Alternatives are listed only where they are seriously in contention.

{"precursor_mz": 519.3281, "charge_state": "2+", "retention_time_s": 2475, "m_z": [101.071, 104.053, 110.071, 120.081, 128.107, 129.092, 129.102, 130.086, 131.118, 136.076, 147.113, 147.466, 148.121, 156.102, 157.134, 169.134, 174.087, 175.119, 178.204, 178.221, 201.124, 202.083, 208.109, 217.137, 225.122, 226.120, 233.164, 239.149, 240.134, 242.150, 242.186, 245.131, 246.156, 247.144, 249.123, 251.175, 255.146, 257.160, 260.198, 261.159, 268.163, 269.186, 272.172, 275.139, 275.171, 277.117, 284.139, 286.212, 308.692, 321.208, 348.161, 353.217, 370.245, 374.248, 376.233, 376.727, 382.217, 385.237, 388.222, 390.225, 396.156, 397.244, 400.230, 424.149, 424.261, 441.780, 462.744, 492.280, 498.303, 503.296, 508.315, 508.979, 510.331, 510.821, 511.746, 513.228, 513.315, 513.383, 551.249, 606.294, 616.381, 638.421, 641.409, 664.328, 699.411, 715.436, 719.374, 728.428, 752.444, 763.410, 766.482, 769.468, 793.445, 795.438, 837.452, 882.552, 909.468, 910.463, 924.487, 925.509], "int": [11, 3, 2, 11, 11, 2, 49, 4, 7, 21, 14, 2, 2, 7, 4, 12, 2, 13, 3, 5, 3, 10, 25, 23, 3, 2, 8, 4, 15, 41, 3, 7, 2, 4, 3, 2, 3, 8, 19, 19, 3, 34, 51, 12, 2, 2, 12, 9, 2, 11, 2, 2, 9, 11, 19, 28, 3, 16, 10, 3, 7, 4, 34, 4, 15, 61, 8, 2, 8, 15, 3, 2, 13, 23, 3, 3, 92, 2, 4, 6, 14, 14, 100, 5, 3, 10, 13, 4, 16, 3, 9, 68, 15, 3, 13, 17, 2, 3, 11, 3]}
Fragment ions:
- y1+, 175.119
- y2+, 272.172
- y3+, 400.230
- y4+, 513.315
- y4++, 257.160
- y5+, 641.409
- y5++, 321.208
- y6+, 769.468
- y6++, 385.237
- y7+, 882.552
- y7++, 441.780
- b1+, 156.102
- b2+, 269.186
- b3+, 397.244
- b5+, 638.421
- b6+, 766.482
- y2-NH3+, 255.146
- y3-H2O+, 382.217
- y6-NH3+, 752.444
- y6-NH3++, 376.727
- b2-H2O+, 251.175
- b4-NH3+, 508.315
- a1+, 128.107
- internal QP, 226.120
- internal LQ, 242.150
- internal KL, 242.186
- internal LQK, 370.245
- internal QKLQ, 498.303
- imm(Q), 101.071
Leading candidate: [Acetyl]-LLQKLQPR (strong)
Modified residues: acetylation on the N-terminus; Elemental formula: C47H84N14O12; Bond coverage: 7 of 7; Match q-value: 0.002; Precursor neutral mass: 1036.642 Da; Residues whose order the peaks leave open: none

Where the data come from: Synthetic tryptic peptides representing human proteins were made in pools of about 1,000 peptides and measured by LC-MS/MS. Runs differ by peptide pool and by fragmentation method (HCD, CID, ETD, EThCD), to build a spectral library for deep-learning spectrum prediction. Synthetic tryptic peptide pools, 1 h LC gradient, Orbitrap Fusion Lumos, DDA with HCD, ion trap CID, ETD fragmentation methods. Sample conditions: run type: standard; material: synthetic tryptic peptide pool. Fragmentation mode: HCD. The peptides are synthetic standards.